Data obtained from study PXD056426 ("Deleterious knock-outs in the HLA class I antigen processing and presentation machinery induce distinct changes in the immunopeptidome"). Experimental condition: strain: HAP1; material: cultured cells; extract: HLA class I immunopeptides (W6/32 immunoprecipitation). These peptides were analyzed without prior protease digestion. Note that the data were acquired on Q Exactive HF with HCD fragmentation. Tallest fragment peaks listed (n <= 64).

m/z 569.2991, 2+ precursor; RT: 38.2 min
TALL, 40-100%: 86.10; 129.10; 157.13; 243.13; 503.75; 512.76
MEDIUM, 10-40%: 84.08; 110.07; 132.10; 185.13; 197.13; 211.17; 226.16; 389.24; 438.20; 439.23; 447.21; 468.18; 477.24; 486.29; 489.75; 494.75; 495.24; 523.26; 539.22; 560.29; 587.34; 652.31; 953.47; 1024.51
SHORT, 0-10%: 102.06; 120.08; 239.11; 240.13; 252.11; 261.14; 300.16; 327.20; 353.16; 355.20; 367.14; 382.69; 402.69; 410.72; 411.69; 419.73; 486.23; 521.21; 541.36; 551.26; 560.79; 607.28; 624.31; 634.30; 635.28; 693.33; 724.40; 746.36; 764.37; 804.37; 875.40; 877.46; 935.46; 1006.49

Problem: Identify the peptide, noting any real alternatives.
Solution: IADNHTPKEL
Chance of being right: 99%
Also possible: none close

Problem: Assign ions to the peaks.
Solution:
- 84.08: imm K-NH3
- 86.10: imm L/I
- 102.06: imm E
- 110.07: imm H
- 132.10: y1
- 157.13: a2
- 185.13: b2
- 226.16: internal PK
- 239.11: internal HT
- 243.13: y2-H2O
- 252.11: internal NH
- 261.14: y2
- 300.16: b3
- 327.20: internal TPK
- 353.16: internal NHT
- 355.20: internal PKE
- 367.14: internal DNH
- 389.24: y3
- 410.72: y7-H2O^2+
- 419.73: y7^2+
- 439.23: b8^2+
- 468.18: internal DNHT
- 477.24: y8^2+
- 486.29: y4
- 494.75: b9-H2O^2+
- 495.24: b9-NH3^2+
- 503.75: b9^2+
- 512.76: y9^2+
- 523.26: a5
- 551.26: b5
- 560.29: parent-H2O^2+
- 560.79: parent-NH3^2+
- 587.34: y5
- 624.31: a6
- 634.30: b6-H2O
- 635.28: b6-NH3
- 652.31: b6
- 724.40: y6
- 877.46: b8
- 935.46: y8-H2O
- 953.47: y8
- 1006.49: b9
- 1024.51: y9